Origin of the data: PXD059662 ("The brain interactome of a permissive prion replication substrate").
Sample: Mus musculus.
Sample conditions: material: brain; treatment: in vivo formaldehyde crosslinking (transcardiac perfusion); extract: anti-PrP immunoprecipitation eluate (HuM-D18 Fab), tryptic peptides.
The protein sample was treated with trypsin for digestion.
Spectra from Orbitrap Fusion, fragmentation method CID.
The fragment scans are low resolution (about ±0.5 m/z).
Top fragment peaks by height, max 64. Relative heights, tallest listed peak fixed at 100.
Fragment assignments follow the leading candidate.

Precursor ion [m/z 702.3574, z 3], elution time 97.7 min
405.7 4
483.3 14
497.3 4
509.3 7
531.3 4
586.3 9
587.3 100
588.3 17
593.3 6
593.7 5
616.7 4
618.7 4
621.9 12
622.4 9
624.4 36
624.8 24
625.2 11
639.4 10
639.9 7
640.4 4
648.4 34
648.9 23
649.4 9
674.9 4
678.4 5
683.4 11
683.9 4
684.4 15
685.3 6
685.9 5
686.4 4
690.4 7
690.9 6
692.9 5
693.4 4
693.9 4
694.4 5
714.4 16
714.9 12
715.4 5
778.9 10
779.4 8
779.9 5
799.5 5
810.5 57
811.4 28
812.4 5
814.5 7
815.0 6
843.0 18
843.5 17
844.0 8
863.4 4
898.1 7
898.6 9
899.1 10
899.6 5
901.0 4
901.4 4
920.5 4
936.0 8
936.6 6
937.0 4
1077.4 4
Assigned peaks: 405.7 (y8++) | 509.3 (y5) | 531.3 (b5-H2O) | 621.9 (y9++) | 624.4 (y15+++) | 639.4 (b9-H2O++ or y6-NH3) | 648.4 (b9++) | 678.4 (b6) | 685.9 (y10++) | 714.4 (y11++) | 778.9 (y12++) | 810.5 (y8) | 811.4 (y8 iso1) | 814.5 (y13++) | 843.0 (y14++) | 863.4 (b8) | 936.0 (y15++)
Top hit: FSWGAEGQK(itraq8)PGFGYGGR
Certainty: 99%
Also possible: nothing close
Modified residues: an iTRAQ 8-plex tag on K9 | Elemental formula: C90[13C]7H137N26[15N]O26 | Calculated monoisotopic mass: 2104.0433 Da | Mass error: +3.3 ppm | Bonds covered: 9 of 16 | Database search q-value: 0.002